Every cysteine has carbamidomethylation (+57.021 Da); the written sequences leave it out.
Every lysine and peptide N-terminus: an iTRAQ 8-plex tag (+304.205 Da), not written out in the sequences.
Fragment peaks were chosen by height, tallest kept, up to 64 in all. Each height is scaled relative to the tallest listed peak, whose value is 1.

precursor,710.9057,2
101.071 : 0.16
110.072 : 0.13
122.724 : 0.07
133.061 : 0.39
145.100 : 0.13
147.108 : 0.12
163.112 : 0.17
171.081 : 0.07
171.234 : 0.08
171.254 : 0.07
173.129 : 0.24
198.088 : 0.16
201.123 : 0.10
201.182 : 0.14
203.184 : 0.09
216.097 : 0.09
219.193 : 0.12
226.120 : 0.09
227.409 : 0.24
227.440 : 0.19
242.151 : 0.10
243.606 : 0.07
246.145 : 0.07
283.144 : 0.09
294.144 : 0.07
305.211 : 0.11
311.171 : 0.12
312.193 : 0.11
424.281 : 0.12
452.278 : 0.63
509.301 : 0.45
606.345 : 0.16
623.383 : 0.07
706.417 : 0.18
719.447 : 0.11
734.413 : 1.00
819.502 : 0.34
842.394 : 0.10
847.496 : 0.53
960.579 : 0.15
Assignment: FGPQILQSIN, 0.99
Calculated mass: 1419.8029 Da | Precursor error: -4.2 ppm | Intensity explained: 68% | Bond coverage: 8 of 9 | Specificity: one end was not made by the enzyme | Residues the ladder does not order: Q7-S8
Peak assignments:
101.071 : 0.16 (Imm-Q)
110.072 : 0.13 (?)
122.724 : 0.07 (?)
133.061 : 0.39 (y_1)
145.100 : 0.13 (?)
147.108 : 0.12 (?)
163.112 : 0.17 (?)
171.081 : 0.07 (?)
171.234 : 0.08 (?)
171.254 : 0.07 (?)
173.129 : 0.24 (int. SI-CO)
198.088 : 0.16 (int. QS-H2O)
201.123 : 0.10 (int. SI)
201.182 : 0.14 (?)
203.184 : 0.09 (?)
216.097 : 0.09 (int. QS)
219.193 : 0.12 (?)
226.120 : 0.09 (int. PQ)
227.409 : 0.24 (?)
227.440 : 0.19 (?)
242.151 : 0.10 (int. QI)
243.606 : 0.07 (?)
246.145 : 0.07 (y_2)
283.144 : 0.09 (?)
294.144 : 0.07 (?)
305.211 : 0.11 (intact tag)
311.171 : 0.12 (?)
312.193 : 0.11 (?)
424.281 : 0.12 (a_1)
452.278 : 0.63 (b_1)
509.301 : 0.45 (b_2)
606.345 : 0.16 (b_3)
623.383 : 0.07 (?)
706.417 : 0.18 (a_4)
719.447 : 0.11 (?)
734.413 : 1.00 (b_4)
819.502 : 0.34 (a_5)
842.394 : 0.10 (?)
847.496 : 0.53 (b_5)
960.579 : 0.15 (b_6)

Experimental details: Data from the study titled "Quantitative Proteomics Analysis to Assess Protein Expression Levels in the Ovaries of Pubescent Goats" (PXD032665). Species of origin: Capra hircus. The sample: strain: Anhui white goat; material: ovary; itraq mix: prepubertal and pubertal ovaries. The digesting enzyme was trypsin. Instrument: Q Exactive HF.